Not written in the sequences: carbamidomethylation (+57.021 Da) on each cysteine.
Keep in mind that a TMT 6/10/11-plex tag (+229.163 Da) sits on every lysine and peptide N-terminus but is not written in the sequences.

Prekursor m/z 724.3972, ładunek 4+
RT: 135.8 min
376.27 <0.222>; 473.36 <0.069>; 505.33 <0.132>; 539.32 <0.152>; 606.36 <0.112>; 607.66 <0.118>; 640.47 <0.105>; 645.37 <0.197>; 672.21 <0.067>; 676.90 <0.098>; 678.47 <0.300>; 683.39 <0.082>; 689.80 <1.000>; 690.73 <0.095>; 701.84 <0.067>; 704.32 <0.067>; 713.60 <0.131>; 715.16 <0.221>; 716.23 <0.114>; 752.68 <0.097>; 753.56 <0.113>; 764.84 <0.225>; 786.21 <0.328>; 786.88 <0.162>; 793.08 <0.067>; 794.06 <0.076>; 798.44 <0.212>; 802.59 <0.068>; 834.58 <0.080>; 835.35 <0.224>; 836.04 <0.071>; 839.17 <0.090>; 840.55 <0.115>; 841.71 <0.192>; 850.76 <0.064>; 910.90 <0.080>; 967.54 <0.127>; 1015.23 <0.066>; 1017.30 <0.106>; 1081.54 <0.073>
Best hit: HQEQHNIPFPCLLAGGLLTYK (prob. 0.90)
Mods: only the fixed ones | Precursor error: -2.8 ppm | Share of listed intensity explained: 29% | Cleavages seen: 6 of 20 | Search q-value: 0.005 | Measured neutral mass: 2893.560 Da | Stretches of unproven order: H1-P8, F9-G16
Peak identities:
- y1, 376.27
- y2, 539.32
- y3, 640.47
- y4, 753.56
- y13 2+, 841.71
- b8 2+, 607.66
- b16 2+, 1015.23
- b19 3+, 786.21
- b3-H2O, 606.36
- b17 3+ or y17 3+, 715.16
- b18 3+ or b4, 752.68

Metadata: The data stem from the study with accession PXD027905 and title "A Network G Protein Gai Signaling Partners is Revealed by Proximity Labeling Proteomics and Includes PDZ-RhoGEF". The sample was sourced from Homo sapiens. Proteins were proteolysed with trypsin. The peptide ions were fragmented by CID; the mass spectrometer was Orbitrap Fusion. Fragments were measured at unit resolution, so match them within 0.5 m/z.